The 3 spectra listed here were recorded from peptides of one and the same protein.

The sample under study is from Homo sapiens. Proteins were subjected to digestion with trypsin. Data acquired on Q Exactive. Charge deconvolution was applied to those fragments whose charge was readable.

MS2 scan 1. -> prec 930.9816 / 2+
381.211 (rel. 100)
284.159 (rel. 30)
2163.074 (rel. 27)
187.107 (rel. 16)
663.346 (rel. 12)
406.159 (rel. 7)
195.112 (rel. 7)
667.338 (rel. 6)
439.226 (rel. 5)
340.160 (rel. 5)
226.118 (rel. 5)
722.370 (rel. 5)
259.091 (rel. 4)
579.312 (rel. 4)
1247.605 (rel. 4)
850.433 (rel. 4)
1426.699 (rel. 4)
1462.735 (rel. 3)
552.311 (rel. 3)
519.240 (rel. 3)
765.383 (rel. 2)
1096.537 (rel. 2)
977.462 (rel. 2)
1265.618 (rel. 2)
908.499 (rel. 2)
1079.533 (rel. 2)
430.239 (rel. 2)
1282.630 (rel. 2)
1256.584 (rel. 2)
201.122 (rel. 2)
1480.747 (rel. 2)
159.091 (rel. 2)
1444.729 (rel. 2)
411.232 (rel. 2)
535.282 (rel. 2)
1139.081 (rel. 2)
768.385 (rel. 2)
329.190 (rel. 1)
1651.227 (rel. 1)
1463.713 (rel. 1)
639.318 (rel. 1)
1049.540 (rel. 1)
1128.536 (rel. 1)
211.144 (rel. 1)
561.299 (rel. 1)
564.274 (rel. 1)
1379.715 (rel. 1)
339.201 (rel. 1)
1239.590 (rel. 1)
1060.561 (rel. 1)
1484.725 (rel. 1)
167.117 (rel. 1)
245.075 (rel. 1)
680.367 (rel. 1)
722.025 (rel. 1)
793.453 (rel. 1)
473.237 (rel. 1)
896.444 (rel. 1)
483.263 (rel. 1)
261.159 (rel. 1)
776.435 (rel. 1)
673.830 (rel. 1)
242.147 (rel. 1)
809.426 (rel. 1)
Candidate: QLPQNVLDTSWPTPPPA (very high, 99%)
Annotated peaks: 187.107 (y2), 284.159 (y3), 381.211 (y4), 579.312 (y6), 765.383 (y7), 242.147 (b2), 339.201 (b3), 680.367 (b6), 793.453 (b7), 1096.537 (b10), 1282.630 (b11), 1480.747 (b13), 561.299 (y6-H2O), 564.274 (b5-NH3), 663.346 (b6-NH3), 776.435 (b7-NH3), 1079.533 (b10-NH3), 1265.618 (b11-NH3), 1462.735 (b13-H2O), 1463.713 (b13-NH3), 167.117 (internal PP-CO), 195.112 (internal PP), 211.144 (internal LP), 226.118 (internal PQ), 340.160 (internal PQN), 439.226 (internal PQNV), 552.311 (internal PQNVL), 667.338 (internal PQNVLD), 159.091 (immonium W)

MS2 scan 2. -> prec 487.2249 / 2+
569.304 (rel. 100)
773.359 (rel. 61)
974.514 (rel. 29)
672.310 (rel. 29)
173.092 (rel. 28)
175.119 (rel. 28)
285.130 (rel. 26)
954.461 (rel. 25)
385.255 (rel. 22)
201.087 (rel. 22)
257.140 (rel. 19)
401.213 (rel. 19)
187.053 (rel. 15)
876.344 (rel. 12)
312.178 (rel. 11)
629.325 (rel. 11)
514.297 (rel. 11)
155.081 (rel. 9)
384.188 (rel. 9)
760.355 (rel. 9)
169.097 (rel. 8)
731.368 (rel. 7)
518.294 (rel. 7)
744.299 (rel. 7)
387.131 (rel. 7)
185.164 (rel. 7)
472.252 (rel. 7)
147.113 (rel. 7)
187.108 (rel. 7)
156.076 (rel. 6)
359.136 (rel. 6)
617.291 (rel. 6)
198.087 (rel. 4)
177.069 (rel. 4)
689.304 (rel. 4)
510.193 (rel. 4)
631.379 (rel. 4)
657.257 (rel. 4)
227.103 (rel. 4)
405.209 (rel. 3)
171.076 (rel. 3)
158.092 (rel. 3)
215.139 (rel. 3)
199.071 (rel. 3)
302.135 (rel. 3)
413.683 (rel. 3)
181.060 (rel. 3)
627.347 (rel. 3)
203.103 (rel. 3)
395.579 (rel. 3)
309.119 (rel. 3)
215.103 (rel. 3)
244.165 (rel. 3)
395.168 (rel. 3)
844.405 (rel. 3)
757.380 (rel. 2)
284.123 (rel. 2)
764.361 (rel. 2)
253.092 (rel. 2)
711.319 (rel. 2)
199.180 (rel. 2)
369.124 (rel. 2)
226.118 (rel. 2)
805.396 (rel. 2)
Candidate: AETCPAPER (very high, 99%)
Annotated peaks: 175.119 (y1), 401.213 (y3), 472.252 (y4), 569.304 (y5), 672.310 (y6), 773.359 (y7), 201.087 (b2), 302.135 (b3), 158.092 (y1-NH3), 384.188 (y3-NH3), 284.123 (b3-H2O), 387.131 (b4-H2O), 173.092 (a2), 169.097 (internal PA), 227.103 (internal PE)

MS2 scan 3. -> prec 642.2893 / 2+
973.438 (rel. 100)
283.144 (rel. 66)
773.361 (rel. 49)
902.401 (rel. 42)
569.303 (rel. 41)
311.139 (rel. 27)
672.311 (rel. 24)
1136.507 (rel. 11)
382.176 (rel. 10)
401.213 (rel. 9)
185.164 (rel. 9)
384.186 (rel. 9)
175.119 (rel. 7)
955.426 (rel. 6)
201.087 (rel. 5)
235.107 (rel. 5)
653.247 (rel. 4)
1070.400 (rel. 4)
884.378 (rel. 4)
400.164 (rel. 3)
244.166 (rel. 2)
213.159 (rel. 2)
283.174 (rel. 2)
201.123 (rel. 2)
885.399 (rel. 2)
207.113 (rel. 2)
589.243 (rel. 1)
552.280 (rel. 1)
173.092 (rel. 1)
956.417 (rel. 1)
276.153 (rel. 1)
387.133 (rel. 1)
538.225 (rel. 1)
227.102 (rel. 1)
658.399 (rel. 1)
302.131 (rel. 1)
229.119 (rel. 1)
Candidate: FYAETCPAPER (very high, 99%)
Annotated peaks: 175.119 (y1), 401.213 (y3), 569.303 (y5), 672.311 (y6), 773.361 (y7), 902.401 (y8), 973.438 (y9), 1136.507 (y10), 311.139 (b2), 382.176 (b3), 384.186 (y3-NH3), 552.280 (y5-NH3), 276.153 (y5-H2O^2), 955.426 (y9-H2O), 956.417 (y9-NH3), 283.144 (a2), 173.092 (internal AE-CO), 201.087 (internal AE), 207.113 (internal YA-CO), 227.102 (internal PE), 235.107 (internal YA), 302.131 (internal AET)

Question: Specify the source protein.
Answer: Unconventional myosin-Ic (MYO1C, O00159).

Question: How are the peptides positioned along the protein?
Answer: FYAETCPAPER (156-166), AETCPAPER (158-166), QLPQNVLDTSWPTPPPA (823-839).

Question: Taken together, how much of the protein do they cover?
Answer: 28 of 1063 residues; coverage 3%.